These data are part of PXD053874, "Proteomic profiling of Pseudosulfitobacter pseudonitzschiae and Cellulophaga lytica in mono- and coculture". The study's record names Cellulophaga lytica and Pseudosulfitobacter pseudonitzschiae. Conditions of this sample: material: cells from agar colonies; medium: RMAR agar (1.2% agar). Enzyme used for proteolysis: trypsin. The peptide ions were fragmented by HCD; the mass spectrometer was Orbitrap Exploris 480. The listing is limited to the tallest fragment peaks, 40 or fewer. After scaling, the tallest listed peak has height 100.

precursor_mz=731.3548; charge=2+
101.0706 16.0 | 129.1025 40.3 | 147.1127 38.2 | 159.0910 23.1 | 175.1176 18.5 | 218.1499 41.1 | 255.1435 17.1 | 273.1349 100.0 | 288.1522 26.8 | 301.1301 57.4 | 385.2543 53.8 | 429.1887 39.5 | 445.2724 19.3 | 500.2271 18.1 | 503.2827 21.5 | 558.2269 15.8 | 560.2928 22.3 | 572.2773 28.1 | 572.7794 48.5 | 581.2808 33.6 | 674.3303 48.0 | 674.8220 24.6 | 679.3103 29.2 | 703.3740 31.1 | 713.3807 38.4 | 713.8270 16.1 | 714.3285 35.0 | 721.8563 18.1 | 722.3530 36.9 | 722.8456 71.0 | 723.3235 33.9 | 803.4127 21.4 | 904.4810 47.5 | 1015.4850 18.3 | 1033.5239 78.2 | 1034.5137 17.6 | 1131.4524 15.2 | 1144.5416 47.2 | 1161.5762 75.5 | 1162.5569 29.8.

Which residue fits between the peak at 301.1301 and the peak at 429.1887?
Gap 128.0586: glutamine (Q), residue mass 128.0586.

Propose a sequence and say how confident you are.
NWQETKDDNLAK, secure

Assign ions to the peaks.
imm(Q) = 101.07; y1-H2O = 129.10; y1 = 147.11; imm(W) = 159.09; y2 = 218.15; a2 = 273.13; b2 = 301.13; b3 = 429.19; y4 = 445.27; b4 = 558.23; y5 = 560.29; y10-H2O++ = 572.28; y10-NH3++ = 572.78; y10++ = 581.28; y11++ = 674.33; p-H2O++ = 722.35; p-NH3++ = 722.85; y7 = 803.41; y8 = 904.48; y9 = 1033.52; b9 = 1131.45; y10-NH3 = 1144.54; y10 = 1161.58

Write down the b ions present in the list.
b2, b3, b4 and b9.

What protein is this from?
Metal-dependent phosphohydrolase HD sub domain protein (Celly_1627, F0RAA7, Cellulophaga lytica), residues 179 to 190.

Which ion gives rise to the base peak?
m/z 273.1349 is due to a2, that is, the first 2 residues (NW), charge 1+, minus CO.